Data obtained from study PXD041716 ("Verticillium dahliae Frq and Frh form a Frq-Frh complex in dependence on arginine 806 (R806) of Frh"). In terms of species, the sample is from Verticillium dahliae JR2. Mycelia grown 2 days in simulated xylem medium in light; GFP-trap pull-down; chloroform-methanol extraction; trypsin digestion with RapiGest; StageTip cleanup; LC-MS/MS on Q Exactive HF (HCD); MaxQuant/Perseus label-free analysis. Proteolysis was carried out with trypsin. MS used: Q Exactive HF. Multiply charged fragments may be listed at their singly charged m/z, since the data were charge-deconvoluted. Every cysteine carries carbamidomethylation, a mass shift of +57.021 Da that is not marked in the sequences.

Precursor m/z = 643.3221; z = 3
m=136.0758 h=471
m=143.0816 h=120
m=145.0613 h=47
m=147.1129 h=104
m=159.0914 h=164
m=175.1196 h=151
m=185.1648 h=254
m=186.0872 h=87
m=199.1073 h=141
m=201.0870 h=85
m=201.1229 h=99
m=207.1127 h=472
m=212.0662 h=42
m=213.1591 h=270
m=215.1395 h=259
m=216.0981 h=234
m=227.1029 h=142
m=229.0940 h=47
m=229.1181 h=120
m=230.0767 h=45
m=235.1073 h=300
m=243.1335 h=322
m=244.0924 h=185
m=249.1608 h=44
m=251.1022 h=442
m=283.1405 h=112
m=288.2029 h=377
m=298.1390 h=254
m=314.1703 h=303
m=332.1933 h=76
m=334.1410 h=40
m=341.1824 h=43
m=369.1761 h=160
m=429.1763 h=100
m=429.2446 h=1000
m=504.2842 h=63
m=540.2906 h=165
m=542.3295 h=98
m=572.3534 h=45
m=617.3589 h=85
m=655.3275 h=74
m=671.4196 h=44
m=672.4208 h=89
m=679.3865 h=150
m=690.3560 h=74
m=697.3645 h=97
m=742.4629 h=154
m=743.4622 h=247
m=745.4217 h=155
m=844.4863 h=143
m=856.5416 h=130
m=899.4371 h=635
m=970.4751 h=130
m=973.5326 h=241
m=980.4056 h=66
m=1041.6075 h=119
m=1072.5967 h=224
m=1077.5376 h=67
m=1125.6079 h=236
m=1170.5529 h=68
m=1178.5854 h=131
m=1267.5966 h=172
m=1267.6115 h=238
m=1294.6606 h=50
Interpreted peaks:
m/z 175.1196: y1 +R
m/z 288.2029: y2 +L
m/z 540.2906: y4 +HD
m/z 899.4371: y7 +PFD
m/z 970.4751: y8 +A
m/z 1170.5529: y10 +EA
m/z 1267.6115: y11 +P
m/z 235.1073: b2 +AY
m/z 207.1127: a2
m/z 298.1390: internal PEA
m/z 314.1703: internal LEA
m/z 369.1761: internal PEAA
m/z 136.0758: imm(Y)
Candidates:
1. AYLEALPEAAPFDHDLR - near certain, 99%
Elemental formula: C88H130N22O27
Theoretical neutral mass: 1926.9476 Da
Share of listed intensity explained: 33%
Bonds covered: 8 of 16